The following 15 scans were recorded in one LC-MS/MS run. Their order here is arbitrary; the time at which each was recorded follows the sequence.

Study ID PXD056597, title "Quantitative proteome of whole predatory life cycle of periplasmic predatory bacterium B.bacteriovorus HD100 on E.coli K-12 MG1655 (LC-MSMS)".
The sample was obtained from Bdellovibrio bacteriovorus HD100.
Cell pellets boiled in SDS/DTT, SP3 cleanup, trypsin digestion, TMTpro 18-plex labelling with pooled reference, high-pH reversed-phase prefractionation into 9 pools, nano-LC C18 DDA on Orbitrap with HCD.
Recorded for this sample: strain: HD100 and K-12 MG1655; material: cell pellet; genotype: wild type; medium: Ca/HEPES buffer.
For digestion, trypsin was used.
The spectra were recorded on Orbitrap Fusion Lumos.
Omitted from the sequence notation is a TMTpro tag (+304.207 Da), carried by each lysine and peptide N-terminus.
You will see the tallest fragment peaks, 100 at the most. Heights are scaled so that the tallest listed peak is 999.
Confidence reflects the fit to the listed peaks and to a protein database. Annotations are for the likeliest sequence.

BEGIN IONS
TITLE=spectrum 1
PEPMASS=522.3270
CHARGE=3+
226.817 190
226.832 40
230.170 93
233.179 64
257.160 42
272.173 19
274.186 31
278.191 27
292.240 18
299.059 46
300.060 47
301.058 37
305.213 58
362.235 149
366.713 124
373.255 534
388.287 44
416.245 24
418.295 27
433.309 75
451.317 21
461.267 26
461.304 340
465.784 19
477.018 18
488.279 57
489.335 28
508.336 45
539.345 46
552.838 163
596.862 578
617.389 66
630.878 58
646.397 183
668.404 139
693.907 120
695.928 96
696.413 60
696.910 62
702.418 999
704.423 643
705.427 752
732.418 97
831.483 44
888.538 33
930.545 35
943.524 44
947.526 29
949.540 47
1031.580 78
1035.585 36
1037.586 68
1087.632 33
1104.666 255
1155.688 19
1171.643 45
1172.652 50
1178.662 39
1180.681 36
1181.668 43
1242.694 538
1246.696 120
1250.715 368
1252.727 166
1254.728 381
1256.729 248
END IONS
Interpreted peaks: b6++ = 596.86, y3+ = 373.26, b2+ = 461.30, y7+ = 1104.67, b7++ = 646.40, y7++ = 552.84, b1+ = 362.24, int(PSKD) = 732.42, b8++ = 695.93, a2+ = 433.31, int(PSK) = 617.39, tag ion = 305.21, y4+ = 488.28, b5++ = 539.35, int(PSKDV) = 831.48, y2-NH3+ = 257.16, y7-NH3+ = 1087.63, y2+ = 274.19
Top hit: GVPSKDVVR (99%)
Recorded at 45.0 min

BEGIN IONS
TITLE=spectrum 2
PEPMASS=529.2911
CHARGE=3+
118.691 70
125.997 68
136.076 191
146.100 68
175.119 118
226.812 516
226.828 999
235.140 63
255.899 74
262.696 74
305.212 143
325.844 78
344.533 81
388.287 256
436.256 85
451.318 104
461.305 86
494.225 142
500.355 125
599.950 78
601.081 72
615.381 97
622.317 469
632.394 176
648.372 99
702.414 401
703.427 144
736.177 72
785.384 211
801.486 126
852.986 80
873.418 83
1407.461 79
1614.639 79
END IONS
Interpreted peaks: b3+ = 622.32, y6+ = 702.41, b4+ = 785.38, imm(Y) = 136.08, tag ion = 305.21, y7+ = 801.49, y4+ = 500.36, y1+ = 175.12, y5+ = 615.38, b1+ = 436.26
Top hit: MGEYVSDLLVR (99%)
Recorded at 84.1 min

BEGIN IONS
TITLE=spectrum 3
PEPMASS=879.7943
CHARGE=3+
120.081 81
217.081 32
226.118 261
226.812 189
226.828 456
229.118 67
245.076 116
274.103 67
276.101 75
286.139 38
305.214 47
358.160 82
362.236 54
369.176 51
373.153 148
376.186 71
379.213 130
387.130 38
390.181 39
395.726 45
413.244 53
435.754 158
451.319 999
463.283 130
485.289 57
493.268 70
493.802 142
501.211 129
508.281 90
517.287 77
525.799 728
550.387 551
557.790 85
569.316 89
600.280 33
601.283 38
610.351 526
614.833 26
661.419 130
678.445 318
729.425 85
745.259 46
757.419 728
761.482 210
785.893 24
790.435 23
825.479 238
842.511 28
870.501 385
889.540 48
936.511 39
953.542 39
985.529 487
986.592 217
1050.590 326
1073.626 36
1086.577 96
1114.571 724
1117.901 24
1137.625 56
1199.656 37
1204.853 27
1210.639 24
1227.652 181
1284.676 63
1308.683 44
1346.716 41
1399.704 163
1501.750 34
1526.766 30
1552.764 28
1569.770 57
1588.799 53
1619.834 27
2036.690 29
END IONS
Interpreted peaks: y1+ = 451.32, b4+ = 757.42, y6++ = 525.80, b7+ = 1114.57, y2+ = 550.39, b3+ = 610.35, b6+ = 985.53, b5+ = 870.50, y6+ = 1050.59, y3+ = 678.45, int(PQ) = 226.12, y4+ = 825.48, y6-CH4SO+ = 986.59, y4-CH4SO+ = 761.48, b8+ = 1227.65, b10+ = 1399.70, int(PQM(ox)) = 373.15, y6-CH4SO++ = 493.80, b2+ = 463.28, y3-NH3+ = 661.42, int(PQM(ox)Q) = 501.21, int(DE) = 245.08, a7+ = 1086.58, y7++ = 569.32, a4+ = 729.43, int(LDE) = 358.16, imm(F) = 120.08, y6-NH3++ = 517.29, int(QM(ox)) = 276.10, int(FLD) = 376.19, int(GDT) = 274.10, int(LD) = 229.12, b9+ = 1284.68, b12-H2O+ = 1569.77, y7+ = 1137.63, b1+ = 362.24, y4++ = 413.24, y5-CH4SO+ = 889.54, tag ion = 305.21, y10-CH4SO+ = 1346.72, y5-NH3+ = 936.51, y5+ = 953.54, int(IGD) = 286.14, a8+ = 1199.66, y7-CH4SO+ = 1073.63, int(PQM(ox)QV) = 600.28, int(DT) = 217.08, a5+ = 842.51
Top hit: GTFFLDEIGDTSPQM(ox)QVK (99%)
Recorded at 83.3 min

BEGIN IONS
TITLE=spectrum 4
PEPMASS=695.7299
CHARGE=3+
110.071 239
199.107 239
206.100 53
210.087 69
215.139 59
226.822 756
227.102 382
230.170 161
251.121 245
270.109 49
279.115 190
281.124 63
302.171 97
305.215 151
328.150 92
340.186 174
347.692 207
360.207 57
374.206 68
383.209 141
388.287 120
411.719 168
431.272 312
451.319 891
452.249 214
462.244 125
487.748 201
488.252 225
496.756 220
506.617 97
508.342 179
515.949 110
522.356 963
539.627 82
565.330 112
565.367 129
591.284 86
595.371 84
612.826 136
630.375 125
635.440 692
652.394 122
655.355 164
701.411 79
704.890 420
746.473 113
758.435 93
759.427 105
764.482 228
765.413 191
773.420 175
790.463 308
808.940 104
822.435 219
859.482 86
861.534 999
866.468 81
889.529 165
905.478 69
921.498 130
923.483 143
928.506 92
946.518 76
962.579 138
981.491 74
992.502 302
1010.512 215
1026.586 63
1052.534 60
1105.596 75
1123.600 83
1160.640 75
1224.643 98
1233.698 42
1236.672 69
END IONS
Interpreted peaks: y5+ = 861.53, y2+ = 522.36, y1+ = 451.32, y3+ = 635.44, int(PE) = 227.10, y5++ = 431.27, b7-H2O+ = 992.50, int(TP) = 199.11, y4+ = 764.48, b5+ = 822.44, b7+ = 1010.51, b1+ = 452.25, b4+ = 765.41, int(PEL) = 340.19, tag ion = 305.22, b6+ = 923.48, y6+ = 962.58, b3-CH4SO+ = 630.38, y4-H2O+ = 746.47, b2+ = 565.33, b9+ = 1224.64, int(TSI) = 302.17, b5-CH4SO+ = 758.44, int(TPE) = 328.15, b6-CH4SO+ = 859.48, b8+ = 1123.60, b4-CH4SO+ = 701.41, b7-CH4SO+ = 946.52, b8-H2O+ = 1105.60, b9-CH4SO+ = 1160.64, b6-H2O+ = 905.48, int(IT) = 215.14
Top hit: M(ox)LEAGTSITPELAK (99%)
Recorded at 68.5 min

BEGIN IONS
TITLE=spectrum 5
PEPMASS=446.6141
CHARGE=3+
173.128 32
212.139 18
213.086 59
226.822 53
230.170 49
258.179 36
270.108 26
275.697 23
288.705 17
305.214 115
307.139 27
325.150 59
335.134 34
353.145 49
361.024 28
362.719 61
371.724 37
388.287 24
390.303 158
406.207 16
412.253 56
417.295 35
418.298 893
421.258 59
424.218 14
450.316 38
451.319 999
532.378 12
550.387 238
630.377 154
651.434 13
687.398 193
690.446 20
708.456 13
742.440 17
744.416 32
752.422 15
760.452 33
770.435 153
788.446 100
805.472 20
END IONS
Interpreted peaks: y1+ = 451.32, b1+ = 418.30, y2+ = 550.39, b4+ = 687.40, a1+ = 390.30, b3+ = 630.38, b5-H2O+ = 770.44, tag ion = 305.21, b5+ = 788.45, int(PD) = 213.09, a5+ = 760.45, int(PDG) = 270.11, y2++ = 275.70, y5-H2O+ = 805.47, y4-H2O+ = 690.45, y3+ = 651.43, y4+ = 708.46, y2-H2O+ = 532.38
Top hit: LPDGTVK (99%)
Recorded at 55.3 min

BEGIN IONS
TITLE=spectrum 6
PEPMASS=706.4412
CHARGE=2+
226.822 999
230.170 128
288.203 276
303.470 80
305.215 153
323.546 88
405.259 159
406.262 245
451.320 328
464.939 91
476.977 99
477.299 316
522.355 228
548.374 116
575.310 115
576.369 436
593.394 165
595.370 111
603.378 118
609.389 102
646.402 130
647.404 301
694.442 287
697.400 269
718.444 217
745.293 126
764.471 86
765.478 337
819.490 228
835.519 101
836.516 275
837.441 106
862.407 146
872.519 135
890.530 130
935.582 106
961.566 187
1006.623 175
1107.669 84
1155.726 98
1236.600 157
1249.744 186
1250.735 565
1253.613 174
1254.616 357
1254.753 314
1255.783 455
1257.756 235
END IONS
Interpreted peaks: b3+ = 576.37, y5+ = 765.48, y1+ = 451.32, b2+ = 477.30, b4+ = 647.40, y4+ = 694.44, y6+ = 836.52, b1+ = 406.26, y2+ = 522.36, b6+ = 819.49, b5+ = 718.44, b8+ = 961.57, y8+ = 1006.62, y3+ = 593.39, tag ion = 305.22, b7-H2O+ = 872.52, b7+ = 890.53, a3+ = 548.37, y7+ = 935.58
Top hit: TAVAATAAK (99%)
Recorded at 44.2 min

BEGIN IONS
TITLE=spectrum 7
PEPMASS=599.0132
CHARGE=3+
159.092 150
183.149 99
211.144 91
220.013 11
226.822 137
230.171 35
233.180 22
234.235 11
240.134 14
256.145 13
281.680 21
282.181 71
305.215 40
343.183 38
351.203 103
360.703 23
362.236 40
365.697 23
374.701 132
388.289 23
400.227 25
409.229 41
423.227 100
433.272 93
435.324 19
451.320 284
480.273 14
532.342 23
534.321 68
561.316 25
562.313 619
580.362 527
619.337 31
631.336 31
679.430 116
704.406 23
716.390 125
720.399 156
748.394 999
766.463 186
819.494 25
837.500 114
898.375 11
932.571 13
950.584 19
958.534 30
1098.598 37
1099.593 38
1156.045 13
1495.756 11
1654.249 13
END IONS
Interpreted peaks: b4+ = 748.39, b3+ = 562.31, y2+ = 580.36, y1+ = 451.32, y4+ = 766.46, a4+ = 720.40, imm(W) = 159.09, y3+ = 679.43, y5+ = 837.50, int(PL-CO) = 183.15, b2+ = 433.27, int(PL) = 211.14, int(PLA) = 282.18, a3+ = 534.32, b1+ = 362.24, tag ion = 305.22, b8-H2O+ isotope = 1099.59, b8-H2O+ = 1098.60, b6+ = 958.53, y5-H2O+ = 819.49, y2-H2O++ = 281.68, y6+ = 950.58, y6-H2O+ = 932.57
Top hit: GAEWPLASVEK (99%)
Recorded at 76.0 min

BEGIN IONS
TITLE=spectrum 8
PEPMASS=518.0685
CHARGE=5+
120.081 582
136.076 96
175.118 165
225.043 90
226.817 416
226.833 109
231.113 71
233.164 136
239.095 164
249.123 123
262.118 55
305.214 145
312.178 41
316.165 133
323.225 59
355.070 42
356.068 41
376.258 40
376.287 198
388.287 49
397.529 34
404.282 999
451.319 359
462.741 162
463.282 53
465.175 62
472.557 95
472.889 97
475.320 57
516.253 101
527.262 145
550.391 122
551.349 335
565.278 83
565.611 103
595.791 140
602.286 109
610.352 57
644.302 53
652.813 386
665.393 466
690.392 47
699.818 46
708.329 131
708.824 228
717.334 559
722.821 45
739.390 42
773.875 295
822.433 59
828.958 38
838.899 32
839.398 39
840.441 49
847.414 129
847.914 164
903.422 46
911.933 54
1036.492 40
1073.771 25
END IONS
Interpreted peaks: b1+ = 404.28, imm(F) = 120.08, y11++ = 717.33, b3+ = 665.39, y10++ = 652.81, b2+ = 551.35, y12++ = 773.88, y11-NH3++ = 708.82, a1+ = 376.29, y1+ = 175.12, y13++ isotope = 847.91, y7++ = 462.74, tag ion = 305.21, y8++ = 527.26, y9++ = 595.79, y11-H2O++ = 708.33, y13++ = 847.41, y13+++ isotope = 565.61, y12+++ = 516.25, y13+++ = 565.28, int(FN) = 262.12, y14++ = 911.93, y10-NH3++ = 644.30, y14-NH3++ = 903.42, y2+ = 312.18, y8-NH3+ = 1036.49, y13-NH3++ isotope = 839.40, y9+++ = 397.53, y13-NH3++ = 838.90
Top hit: VFNVEFIENHENRENVHR (99%)
Recorded at 62.8 min

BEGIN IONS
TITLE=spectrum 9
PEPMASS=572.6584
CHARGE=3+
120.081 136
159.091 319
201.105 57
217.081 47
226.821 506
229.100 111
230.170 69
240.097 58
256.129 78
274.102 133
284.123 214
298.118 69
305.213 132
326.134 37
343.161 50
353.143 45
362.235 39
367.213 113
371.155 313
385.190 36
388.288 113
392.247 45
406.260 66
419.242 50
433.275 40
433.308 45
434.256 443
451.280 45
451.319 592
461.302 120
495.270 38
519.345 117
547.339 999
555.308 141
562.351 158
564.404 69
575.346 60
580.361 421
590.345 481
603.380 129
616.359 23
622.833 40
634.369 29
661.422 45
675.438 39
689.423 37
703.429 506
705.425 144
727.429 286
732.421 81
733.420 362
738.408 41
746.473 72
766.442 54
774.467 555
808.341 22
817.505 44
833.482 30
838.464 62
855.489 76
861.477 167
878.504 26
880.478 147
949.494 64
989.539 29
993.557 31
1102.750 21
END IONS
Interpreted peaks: b2+ = 547.34, y1+ = 451.32, b1+ = 434.26, y2+ = 580.36, b3+ = 733.42, imm(W) = 159.09, y3+ = 727.43, b4+ = 861.48, y2-H2O+ = 562.35, a3+ = 705.43, imm(F) = 120.08, tag ion = 305.21, a2+ = 519.35, y4+ = 855.49, a1+ = 406.26, y4-NH3+ = 838.46, y4-H2O++ = 419.24, y1-H2O+ = 433.31, a4+ = 833.48, b5+ = 989.54
Top hit: ELWQQFEK (99%)
Recorded at 77.9 min

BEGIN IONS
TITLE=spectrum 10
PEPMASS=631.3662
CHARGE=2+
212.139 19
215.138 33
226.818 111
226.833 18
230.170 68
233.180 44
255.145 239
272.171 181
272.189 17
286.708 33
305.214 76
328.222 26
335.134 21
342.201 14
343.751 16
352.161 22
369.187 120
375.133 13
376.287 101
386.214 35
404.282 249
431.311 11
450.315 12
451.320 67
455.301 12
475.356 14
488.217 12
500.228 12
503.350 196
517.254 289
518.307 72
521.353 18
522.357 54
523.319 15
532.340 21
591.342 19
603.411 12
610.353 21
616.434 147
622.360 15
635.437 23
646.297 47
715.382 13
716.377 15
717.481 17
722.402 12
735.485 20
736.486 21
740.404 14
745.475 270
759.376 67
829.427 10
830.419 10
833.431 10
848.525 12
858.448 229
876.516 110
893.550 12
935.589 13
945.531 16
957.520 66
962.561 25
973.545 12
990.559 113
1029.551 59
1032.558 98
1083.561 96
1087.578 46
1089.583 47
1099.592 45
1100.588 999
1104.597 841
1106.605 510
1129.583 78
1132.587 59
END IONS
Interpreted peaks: y4+ = 517.25, b4+ = 745.48, b1+ = 404.28, y2-NH3+ = 255.15, y7+ = 858.45, b2+ = 503.35, y2+ = 272.17, b3+ = 616.43, y3-NH3+ = 369.19, b6+ = 990.56, b5+ = 876.52, a1+ = 376.29, tag ion = 305.21, y6+ = 759.38, y5+ = 646.30, y3+ = 386.21, a6+ = 962.56, a4+ = 717.48, parent-H2O++ = 622.36, a2+ = 475.36, int(VIE) = 342.20, int(EMN) = 375.13, int(IEMN) = 488.22, a5+ = 848.53, y4-NH3+ = 500.23
Top hit: VVIEMNPR (99%)
Recorded at 59.8 min

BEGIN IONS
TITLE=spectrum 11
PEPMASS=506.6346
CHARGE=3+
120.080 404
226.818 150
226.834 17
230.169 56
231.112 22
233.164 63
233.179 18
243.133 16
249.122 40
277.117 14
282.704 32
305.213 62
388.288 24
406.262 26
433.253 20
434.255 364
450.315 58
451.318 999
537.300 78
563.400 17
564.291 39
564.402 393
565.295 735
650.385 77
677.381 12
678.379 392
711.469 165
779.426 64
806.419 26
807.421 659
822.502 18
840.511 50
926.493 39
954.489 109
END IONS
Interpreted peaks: y1+ = 451.32, b2+ = 565.30, b4+ = 807.42, imm(F) = 120.08, y2+ = 564.40, b3+ = 678.38, b1+ = 434.26, y3+ = 711.47, b5+ = 954.49, a2+ = 537.30, a3+ = 650.39, a4+ = 779.43, tag ion = 305.21, y4+ = 840.51, int(EF-CO) = 249.12, a5+ = 926.49, y2++ = 282.70, a1+ = 406.26, y4-H2O+ = 822.50, int(IE) = 243.13, int(EF) = 277.12
Top hit: EMIEFLK (99%)
Recorded at 83.1 min

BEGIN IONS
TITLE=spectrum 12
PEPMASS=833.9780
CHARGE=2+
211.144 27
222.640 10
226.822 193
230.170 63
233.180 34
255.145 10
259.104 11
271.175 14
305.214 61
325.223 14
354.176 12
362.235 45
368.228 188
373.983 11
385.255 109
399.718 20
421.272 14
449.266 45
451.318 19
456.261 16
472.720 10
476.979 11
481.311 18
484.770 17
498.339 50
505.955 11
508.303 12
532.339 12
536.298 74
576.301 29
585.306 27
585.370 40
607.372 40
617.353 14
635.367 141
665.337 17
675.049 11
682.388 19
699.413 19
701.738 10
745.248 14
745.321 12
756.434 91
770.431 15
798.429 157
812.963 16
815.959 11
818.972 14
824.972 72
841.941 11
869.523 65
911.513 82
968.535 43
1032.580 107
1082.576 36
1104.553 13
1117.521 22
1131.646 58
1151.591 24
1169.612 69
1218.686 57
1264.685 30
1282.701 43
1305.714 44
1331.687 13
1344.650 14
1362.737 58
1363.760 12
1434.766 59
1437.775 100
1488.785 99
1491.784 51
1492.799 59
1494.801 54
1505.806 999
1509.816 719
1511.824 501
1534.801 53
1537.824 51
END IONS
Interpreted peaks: y3-NH3+ = 368.23, b5+ = 798.43, b4+ = 635.37, y3+ = 385.26, y9+ = 1032.58, y7+ = 756.43, b6+ = 911.51, b3+ = 536.30, parent-H2O++ = 824.97, b9+ = 1169.61, y8+ = 869.52, tag ion = 305.21, y10+ = 1131.65, y11+ = 1218.69, y4+ = 498.34, b1+ = 362.24, b2+ = 449.27, y12+ = 1305.71, b7+ = 968.54, b10+ = 1282.70, a4+ = 607.37, y5+ = 585.37, b8+ = 1082.58, b10-H2O+ = 1264.69, b9-H2O+ = 1151.59, y6-NH3+ = 682.39, y6+ = 699.41, y4-NH3+ = 481.31, a5+ = 770.43, b4-H2O+ = 617.35, a2+ = 421.27, y2-NH3+ = 271.18, a3+ = 508.30, int(GNS) = 259.10
Top hit: GSSVYLGNSLPIR (99%)
Recorded at 68.8 min

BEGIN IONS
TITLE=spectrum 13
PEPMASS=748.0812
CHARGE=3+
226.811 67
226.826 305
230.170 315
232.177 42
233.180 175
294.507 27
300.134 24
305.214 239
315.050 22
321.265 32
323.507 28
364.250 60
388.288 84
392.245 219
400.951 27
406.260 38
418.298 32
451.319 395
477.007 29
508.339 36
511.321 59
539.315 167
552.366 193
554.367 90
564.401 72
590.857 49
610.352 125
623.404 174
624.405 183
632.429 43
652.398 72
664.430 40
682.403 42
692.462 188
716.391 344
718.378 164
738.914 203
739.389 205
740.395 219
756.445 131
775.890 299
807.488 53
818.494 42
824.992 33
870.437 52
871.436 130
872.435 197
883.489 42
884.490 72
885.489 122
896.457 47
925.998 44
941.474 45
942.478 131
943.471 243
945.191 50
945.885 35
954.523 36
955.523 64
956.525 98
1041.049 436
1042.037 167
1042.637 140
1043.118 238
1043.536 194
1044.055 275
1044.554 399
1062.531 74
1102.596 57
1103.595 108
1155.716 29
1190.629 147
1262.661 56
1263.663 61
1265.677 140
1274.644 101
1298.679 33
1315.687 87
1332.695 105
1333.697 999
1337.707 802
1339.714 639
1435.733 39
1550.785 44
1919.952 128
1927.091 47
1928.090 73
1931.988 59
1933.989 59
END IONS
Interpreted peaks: y1+ = 451.32, b11++ = 775.89, tag ion = 305.21, b1+ = 392.25, y4+ = 692.46, a3+ = 624.41, b2+ = 539.32, b10++ = 718.38, y8-NH3+ = 1190.63, b3+ = 652.40, y2+ = 564.40, a1+ = 364.25, a2+ = 511.32, y5+ = 807.49, b14++ = 896.46, y14++ = 926.00, b11+ = 1550.79
Top hit: SFLSPAQREDDGALK (99%)
Further peaks fit a co-eluting peptide: SFAEMATK/2 at m/z 746.92, with y2+ = 552.37, b3+ = 610.35, y3+ = 623.40, b4+ = 739.39, b5+ = 870.44, y5+ = 883.49, b6+ = 941.47, y6+ = 954.52
Recorded at 61.2 min

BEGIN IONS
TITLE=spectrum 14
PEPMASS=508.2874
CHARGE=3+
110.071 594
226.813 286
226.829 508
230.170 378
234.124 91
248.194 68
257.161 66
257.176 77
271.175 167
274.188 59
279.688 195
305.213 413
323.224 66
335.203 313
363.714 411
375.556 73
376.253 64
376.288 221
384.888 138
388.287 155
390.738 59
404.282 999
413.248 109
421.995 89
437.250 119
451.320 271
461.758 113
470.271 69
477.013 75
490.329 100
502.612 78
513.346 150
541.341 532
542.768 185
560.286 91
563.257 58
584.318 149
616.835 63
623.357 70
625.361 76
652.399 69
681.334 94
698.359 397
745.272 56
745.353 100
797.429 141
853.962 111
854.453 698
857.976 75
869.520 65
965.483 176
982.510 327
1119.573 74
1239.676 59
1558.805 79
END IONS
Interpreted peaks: b1+ = 404.28, y7+ = 854.45, imm(H) = 110.07, b2+ = 541.34, tag ion = 305.21, b4++ = 363.71, y5+ = 698.36, y8+ = 982.51, b3++ = 335.20, a1+ = 376.29, y8-NH3+ = 965.48, b2++ = 271.18, a2+ = 513.35, y4+ = 584.32, y6+ = 797.43, y3+ = 437.25, b6-NH3++ = 461.76, b5++ = 413.25, y5-NH3+ = 681.33, y9++ = 560.29, parent-NH3+++ = 502.61, y9+ = 1119.57, b6++ = 470.27, y2-NH3+ = 257.16, y2+ = 274.19
Top hit: VHQGVNFYVR (99%)
Recorded at 51.4 min

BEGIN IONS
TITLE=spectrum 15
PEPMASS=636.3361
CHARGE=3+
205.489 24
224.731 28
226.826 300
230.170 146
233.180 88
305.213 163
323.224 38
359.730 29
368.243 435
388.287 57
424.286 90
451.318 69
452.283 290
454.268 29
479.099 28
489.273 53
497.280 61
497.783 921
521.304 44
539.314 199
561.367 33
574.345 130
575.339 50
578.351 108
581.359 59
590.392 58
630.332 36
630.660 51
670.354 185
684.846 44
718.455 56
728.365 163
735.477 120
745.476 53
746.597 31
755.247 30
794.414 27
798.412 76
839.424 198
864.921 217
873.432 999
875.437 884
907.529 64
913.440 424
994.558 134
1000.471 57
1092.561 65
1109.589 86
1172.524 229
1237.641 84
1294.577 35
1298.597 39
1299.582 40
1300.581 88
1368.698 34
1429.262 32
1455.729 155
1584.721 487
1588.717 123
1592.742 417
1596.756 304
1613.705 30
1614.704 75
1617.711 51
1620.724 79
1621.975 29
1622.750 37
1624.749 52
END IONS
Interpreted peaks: y6++ = 497.78, y3++ = 368.24, b5+ = 913.44, b1+ = 452.28, b8+ = 1172.52, b2+ = 539.31, b3+ = 670.35, tag ion = 305.21, y10++ = 728.37, y10+ = 1455.73, y6+ = 994.56, y3+ = 735.48, a1+ = 424.29, b9+ = 1300.58, y7+ = 1109.59, y8+ = 1237.64, b4+ = 798.41, y7-NH3+ = 1092.56, y5+ = 907.53, y2-NH3+ = 590.39, b6+ = 1000.47, y3-NH3+ = 718.46, y6-NH3++ = 489.27, parent-NH3+++ = 630.66, b2-H2O+ = 521.30, y9++ = 684.85, parent-H2O+++ = 630.33, int(QK) = 561.37, y3-NH3++ = 359.73, y5++ = 454.27
Top hit: FSMQDSGDQKR (99%)
Recorded at 47.8 min